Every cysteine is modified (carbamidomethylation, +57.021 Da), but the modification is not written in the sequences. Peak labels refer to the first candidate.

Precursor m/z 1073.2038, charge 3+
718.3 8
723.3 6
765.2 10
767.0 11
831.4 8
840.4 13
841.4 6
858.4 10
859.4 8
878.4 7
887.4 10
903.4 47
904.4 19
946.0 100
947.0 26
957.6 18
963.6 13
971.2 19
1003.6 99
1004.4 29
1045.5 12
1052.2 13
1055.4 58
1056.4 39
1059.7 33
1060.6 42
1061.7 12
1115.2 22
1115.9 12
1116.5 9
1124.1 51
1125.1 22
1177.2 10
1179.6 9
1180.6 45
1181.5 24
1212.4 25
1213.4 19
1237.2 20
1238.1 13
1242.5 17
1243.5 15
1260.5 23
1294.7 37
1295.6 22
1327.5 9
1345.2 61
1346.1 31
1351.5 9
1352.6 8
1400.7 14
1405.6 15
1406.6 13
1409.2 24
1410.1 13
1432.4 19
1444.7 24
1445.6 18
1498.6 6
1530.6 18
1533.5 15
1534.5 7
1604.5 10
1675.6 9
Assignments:
* 767.0 = y14 2+
* 946.0 = y17 2+ +PNF
* 1003.6 = y18 2+ +D
* 1059.7 = y19 2+ +I
* 1124.1 = y20 2+ +Q
* 1180.6 = y21 2+ +L
* 1237.2 = y22 2+ +L
* 1294.7 = y23 2+ +D
* 1345.2 = y24 2+ +T
* 1409.2 = y25 2+ +Q
* 1444.7 = y26 2+ +A
* 858.4 = b8
* 1212.4 = b11 +LQI
* 1327.5 = b12 +D
* 1177.2 = b21 2+
* 1498.6 = b27 2+
* 840.4 = y15 2+ or b8-H2O
* 1213.4 = b11 M+1
Best candidate: DDVAQTDLLQIDPNFGSK[Label:2H(4)]EDFDSLLQSAK[Label:2H(4)] (very strong, 99%)
Calculated mass: 3216.5914 Da | Precursor error: -0.6 ppm | Cleavages seen: 13 of 28 | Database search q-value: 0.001 | Species: Homo sapiens | Order not shown by the fragments: D1-V3, P13-F15, G16-F21, D22-S27, A28-K29

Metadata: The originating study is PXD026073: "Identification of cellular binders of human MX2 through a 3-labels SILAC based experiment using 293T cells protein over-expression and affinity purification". Sample from Homo sapiens. The sample: strain: 293T; material: cell lysate; extract: streptavidin affinity purification. The digestion used trypsin. Instrument = LTQ Orbitrap Velos. MS2 resolution: low (0.5 m/z tolerance).